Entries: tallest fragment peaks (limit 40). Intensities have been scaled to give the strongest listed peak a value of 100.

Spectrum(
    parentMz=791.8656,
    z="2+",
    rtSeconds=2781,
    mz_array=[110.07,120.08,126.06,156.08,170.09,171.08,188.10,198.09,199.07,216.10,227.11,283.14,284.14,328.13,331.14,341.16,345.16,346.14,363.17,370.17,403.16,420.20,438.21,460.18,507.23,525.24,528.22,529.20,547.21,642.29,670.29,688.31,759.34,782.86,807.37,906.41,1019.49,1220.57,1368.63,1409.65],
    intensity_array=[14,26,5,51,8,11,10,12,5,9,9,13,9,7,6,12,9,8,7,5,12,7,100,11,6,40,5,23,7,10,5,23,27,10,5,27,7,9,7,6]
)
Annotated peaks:
m/z 156.08: y1
m/z 227.11: y2
m/z 284.14: y3
m/z 341.16: y4
m/z 438.21: y5
m/z 525.24: y6
m/z 688.31: y7
m/z 759.34: y8
m/z 906.41: y9
m/z 1019.49: y10
m/z 1220.57: y13
m/z 216.10: b2
m/z 363.17: b3
m/z 507.23: y6-18
m/z 670.29: y7-18
m/z 198.09: b2-18
m/z 199.07: b2-17
m/z 345.16: b3-18
m/z 346.14: b3-17
m/z 403.16: b4-17
m/z 460.18: b5-17
m/z 547.21: b6-17
m/z 807.37: b8-17
m/z 1409.65: b15-18
m/z 188.10: a2
m/z 782.86: precursor-18^2
m/z 283.14: int PGGA
m/z 110.07: imm H
m/z 120.08: imm F
Proposed peptides:
- QSFGGSLFAYSPGGAH: very high, 99%
Chemical formula: C72H99N19O22
Precursor mass error: -2.9 ppm
Intensity explained: 84%
Cleavages seen: 12 of 15
From protein: AT-rich interactive domain-containing protein 3A (ARID3A, Q99856)
Residues: 352-367
Stretches of unproven order: Q1-S2, G4-S6

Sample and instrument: The biological source of the sample is Homo sapiens. Fragmentation method: HCD.